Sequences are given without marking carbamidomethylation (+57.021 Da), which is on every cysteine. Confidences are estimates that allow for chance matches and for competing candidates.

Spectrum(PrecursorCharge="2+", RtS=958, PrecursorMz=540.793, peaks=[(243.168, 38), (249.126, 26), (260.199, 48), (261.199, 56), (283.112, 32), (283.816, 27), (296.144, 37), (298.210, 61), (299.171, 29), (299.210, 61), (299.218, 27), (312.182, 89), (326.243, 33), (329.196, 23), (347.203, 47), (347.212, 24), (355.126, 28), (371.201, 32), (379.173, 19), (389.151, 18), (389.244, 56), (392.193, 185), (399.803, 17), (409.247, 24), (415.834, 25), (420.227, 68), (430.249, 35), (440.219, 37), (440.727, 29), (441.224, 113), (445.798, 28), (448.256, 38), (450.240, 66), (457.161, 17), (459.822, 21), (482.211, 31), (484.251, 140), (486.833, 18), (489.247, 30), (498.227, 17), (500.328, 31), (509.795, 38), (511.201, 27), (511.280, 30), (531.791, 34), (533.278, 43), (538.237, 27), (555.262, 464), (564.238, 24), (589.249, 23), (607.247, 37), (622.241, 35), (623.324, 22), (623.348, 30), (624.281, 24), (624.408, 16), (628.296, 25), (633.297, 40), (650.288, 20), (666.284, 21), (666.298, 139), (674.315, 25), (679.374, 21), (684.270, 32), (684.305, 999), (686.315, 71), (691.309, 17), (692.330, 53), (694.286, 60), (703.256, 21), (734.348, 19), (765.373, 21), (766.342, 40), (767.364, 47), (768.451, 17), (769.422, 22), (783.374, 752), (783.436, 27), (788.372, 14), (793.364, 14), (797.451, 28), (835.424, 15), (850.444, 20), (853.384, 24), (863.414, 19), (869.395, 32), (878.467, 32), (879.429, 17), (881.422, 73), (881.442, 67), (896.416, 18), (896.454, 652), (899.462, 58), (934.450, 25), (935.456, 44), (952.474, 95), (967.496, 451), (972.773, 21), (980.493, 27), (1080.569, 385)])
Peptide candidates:
  IALVENEHR (prob. 0.99)
Chemical formula: C46H77N15O15
Intensity explained: 59%
Cleavages seen: 7 of 8
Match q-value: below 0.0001
Protein: Aminotransferase (BruAb1_1276, Q57CM1)
Location: 369-377
Protein's organism: Brucella abortus
Measured neutral mass: 1079.571 Da
Order not fixed by the main ion series: H8-R9
Peak assignments: 312.182 y2 | 441.224 y3 | 555.262 y4 | 684.305 y5 | 783.374 y6 | 392.193 y6^2+ | 896.454 y7 | 967.496 y8 | 484.251 y8^2+ | 298.210 b3 | 769.422 b7 | 538.237 y4-NH3 | 666.298 y5-H2O | 765.373 y6-H2O | 766.342 y6-NH3 | 879.429 y7-NH3 | 440.219 y7-NH3^2+ | 623.348 b6-NH3 | 531.791 p-H2O^2+

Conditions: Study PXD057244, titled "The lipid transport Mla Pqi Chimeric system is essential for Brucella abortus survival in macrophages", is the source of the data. The sample analysed here came from Brucella abortus. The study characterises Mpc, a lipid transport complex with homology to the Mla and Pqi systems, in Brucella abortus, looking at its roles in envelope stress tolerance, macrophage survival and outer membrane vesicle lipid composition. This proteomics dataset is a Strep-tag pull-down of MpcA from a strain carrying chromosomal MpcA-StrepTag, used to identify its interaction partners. Sample conditions: material: cell lysate; extract: Strep-tag affinity pull-down of MpcA (MagStrep XT beads). Proteins were digested with trypsin. Instrument = timsTOF Pro.